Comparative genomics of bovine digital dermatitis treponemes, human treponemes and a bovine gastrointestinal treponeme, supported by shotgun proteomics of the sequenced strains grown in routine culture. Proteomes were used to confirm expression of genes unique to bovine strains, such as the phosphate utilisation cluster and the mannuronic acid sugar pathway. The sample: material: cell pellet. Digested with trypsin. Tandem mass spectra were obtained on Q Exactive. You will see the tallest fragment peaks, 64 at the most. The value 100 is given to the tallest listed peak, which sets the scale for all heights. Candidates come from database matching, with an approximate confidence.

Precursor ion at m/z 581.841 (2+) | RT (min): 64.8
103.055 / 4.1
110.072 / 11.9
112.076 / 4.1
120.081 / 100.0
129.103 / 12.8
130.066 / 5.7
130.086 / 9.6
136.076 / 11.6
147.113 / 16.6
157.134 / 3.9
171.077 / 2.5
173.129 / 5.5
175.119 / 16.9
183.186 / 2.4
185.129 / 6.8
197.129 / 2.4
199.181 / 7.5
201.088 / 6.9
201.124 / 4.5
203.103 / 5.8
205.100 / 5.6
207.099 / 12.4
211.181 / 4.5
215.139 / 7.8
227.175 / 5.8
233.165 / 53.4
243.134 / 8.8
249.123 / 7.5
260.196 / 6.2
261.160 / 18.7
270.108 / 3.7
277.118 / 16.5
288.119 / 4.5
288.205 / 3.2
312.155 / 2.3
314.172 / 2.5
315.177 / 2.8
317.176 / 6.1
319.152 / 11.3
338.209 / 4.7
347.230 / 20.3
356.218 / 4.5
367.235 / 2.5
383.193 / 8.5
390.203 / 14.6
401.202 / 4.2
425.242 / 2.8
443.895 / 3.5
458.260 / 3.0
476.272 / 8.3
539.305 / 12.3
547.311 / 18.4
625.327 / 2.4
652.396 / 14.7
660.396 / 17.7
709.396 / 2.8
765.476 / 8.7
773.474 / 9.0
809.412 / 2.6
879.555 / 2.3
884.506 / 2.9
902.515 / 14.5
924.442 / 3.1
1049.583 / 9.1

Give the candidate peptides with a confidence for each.
IFELLAESIK
Confidence: 0.99

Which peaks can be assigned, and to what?
immonium F = 120.081, y1-H2O = 129.103, y1-NH3 = 130.086, y1 = 147.113, internal LA-CO = 157.134, internal SI-CO = 173.129, internal LA = 185.129, internal LL-CO = 199.181, internal AE = 201.088, internal SI = 201.124, internal EL-CO = 215.139, internal LL = 227.175, a2 = 233.165, internal EL = 243.134, internal FE-CO = 249.123, y2 = 260.196, b2 = 261.160, internal AES-H2O = 270.108, internal FE = 277.118, internal AES = 288.119, internal LAE = 314.172, internal ELL-H2O = 338.209, y3 = 347.230, internal ELL = 356.218, b3 = 390.203, internal LAES = 401.202, y4-H2O = 458.260, y4 = 476.272, y5 = 547.311, y6 = 660.396, y7 = 773.474, y8-H2O = 884.506, y8 = 902.515, y9 = 1049.583